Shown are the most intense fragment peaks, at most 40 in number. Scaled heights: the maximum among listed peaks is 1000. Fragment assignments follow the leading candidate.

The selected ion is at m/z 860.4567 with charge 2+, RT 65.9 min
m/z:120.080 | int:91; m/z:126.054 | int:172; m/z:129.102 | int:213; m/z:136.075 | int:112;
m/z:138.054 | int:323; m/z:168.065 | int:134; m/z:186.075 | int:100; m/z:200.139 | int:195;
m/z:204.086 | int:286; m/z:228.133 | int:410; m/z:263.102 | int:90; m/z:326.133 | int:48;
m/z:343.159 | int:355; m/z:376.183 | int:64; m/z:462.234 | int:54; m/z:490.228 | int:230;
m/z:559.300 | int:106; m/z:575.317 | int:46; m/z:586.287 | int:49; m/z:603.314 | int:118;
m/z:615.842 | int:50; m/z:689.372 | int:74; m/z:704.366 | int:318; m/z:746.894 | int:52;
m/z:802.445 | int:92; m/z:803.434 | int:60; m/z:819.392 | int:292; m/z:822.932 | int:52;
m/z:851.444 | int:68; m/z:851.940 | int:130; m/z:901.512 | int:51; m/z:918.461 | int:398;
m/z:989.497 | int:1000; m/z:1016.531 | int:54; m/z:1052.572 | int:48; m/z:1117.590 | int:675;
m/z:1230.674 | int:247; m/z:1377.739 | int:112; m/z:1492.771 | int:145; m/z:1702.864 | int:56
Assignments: 989.497 is y10, 1117.590 is b10, 228.133 is b2, 918.461 is y9, 343.159 is b3, 704.366 is y7, 819.392 is y8, 1230.674 is y12, 490.228 is b4, 200.139 is a2, 1492.771 is y14, 851.940 is precursor-NH3²⁺, 603.314 is b5, 1377.739 is y13, 559.300 is b10²⁺, 802.445 is b7, 120.080 is F immonium, 263.102 is internal DF, 689.372 is y13²⁺, 851.444 is precursor-H2O²⁺, 376.183 is internal LDF, 803.434 is y15²⁺, 1016.531 is b9, 462.234 is a4, 746.894 is y14²⁺, 822.932 is b15²⁺, 901.512 is b8, 615.842 is y12²⁺, 586.287 is b5-NH3, 326.133 is b3-NH3, 575.317 is a5
Best hit: NLDFLKAVDTNRASVG
Assignment confidence: 99%
Modifications: none
Molecular formula: C74H122N22O25
Backbone bonds with an ion: 11 of 15
Protein's organism: Homo sapiens

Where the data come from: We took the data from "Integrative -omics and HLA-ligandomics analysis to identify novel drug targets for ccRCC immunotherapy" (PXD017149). The sample was sourced from Homo sapiens. HLA ligandomics of clear cell renal cell carcinoma tumors, paired non-tumor kidney tissue and benign tissues was used to find tumor-exclusive HLA-presented peptides. These were intersected with ccRCC-enriched pathway genes from transcriptomics to propose immunotherapy targets. The sample: material: tumor tissue; clinical group: clear cell renal cell carcinoma; extract: HLA class II peptides (Tü39 and L243 immunoprecipitation). These are peptides measured without any protease digest. MS2 spectra: HCD, acquired on LTQ Orbitrap.